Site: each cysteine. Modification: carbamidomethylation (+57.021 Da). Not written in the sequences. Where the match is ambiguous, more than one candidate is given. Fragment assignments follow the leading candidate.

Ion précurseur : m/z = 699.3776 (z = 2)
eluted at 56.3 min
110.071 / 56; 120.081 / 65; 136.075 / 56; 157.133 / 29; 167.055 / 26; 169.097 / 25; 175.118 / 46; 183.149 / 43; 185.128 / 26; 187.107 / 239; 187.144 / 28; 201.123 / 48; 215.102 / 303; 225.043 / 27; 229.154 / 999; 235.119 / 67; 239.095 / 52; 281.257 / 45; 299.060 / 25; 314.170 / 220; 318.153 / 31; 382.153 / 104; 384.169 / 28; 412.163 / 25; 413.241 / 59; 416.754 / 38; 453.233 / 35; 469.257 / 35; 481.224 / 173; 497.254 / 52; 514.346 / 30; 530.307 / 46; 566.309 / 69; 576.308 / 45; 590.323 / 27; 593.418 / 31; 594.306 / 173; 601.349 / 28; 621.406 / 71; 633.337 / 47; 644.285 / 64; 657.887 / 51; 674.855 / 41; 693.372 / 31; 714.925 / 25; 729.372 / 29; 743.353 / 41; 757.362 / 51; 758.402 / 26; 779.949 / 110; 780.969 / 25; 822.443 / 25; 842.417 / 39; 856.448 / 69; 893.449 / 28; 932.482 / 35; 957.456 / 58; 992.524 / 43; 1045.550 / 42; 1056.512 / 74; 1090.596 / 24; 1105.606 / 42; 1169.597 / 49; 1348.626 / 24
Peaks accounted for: 229.154 [y2]; 822.443 [y7]; 215.102 [b2]; 314.170 [b3]; 413.241 [b4]; 576.308 [b5]; 957.456 [b8]; 1056.512 [b9]; 1169.597 [b10]; 893.449 [b8-CH4SO]; 992.524 [b9-CH4SO]; 1105.606 [b10-CH4SO]; 187.107 [a2]; 235.119 [int. PH]; 382.153 [int. PHM[Oxidation]]; 384.169 [int. HM[Oxidation]V]; 481.224 [int. PHM[Oxidation]V]; 497.254 [int. HM[Oxidation]VI]; 594.306 [int. PHM[Oxidation]VI]; 110.071 [Imm-H]; 136.075 [Imm-Y]
Peptide matches:
* DVVVYPHM[Oxidation]VIPL (95%)
Mods: oxidation on M8; Elemental formula: C66H104N14O17S; Precursor error: -1.3 ppm; Intensity explained: 63%; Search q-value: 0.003; Precursor neutral mass: 1396.741 Da; Specificity: one end was not made by the enzyme; Order not shown by the fragments: D1-V2, P6-M8, P11-L12

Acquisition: Digestion of the proteins employed trypsin. Spectra from Q Exactive, fragmentation method HCD.